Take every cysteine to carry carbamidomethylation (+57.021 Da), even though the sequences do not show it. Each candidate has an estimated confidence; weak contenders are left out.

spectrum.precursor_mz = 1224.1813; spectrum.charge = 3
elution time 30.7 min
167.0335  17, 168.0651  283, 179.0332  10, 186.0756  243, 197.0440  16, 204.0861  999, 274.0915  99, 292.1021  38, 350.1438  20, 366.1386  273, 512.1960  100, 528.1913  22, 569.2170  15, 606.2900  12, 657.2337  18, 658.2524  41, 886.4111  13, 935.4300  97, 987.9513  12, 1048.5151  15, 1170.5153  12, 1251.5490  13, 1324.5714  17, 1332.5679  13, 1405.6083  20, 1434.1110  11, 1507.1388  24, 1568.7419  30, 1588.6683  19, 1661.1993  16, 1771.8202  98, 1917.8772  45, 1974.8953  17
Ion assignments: 204.0861 -> oxonium HexNAc | 168.0651 -> oxonium HexNAc-2H2O | 366.1386 -> oxonium HexHexNAc | 186.0756 -> oxonium HexNAc-H2O | 512.1960 -> oxonium HexHexNAcFuc | 274.0915 -> oxonium NeuAc-H2O | 1771.8202 -> Y1 | 935.4300 -> y8 | 1917.8772 -> Y1+Fuc | 292.1021 -> oxonium NeuAc | 1568.7419 -> Y0 | 528.1913 -> oxonium Hex2HexNAc | 1405.6083 -> b13-NH3 | 657.2337 -> oxonium HexHexNAcNeuAc | 1974.8953 -> Y2 | 1048.5151 -> y9 | 886.4111 -> Y1^2+ | 987.9513 -> Y2^2+ | 606.2900 -> y5
ID: AFN[Glycan:HexNAc5Hex4Fuc1NeuAc1]STLPTMAQMEK via the M+1 peak
Match confidence: fairly high, 90%
PTMs: an N-glycan of composition HexNAc5Hex4Fuc1NeuAc1 on N3
Chemical formula: C148H241N23O79S2
Explained intensity: 91%
Backbone bonds with an ion: 3 of 13
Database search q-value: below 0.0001
Neutral mass: 3669.522 Da (M+1 peak)

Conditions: Protease: trypsin. Fragmentation type: HCD.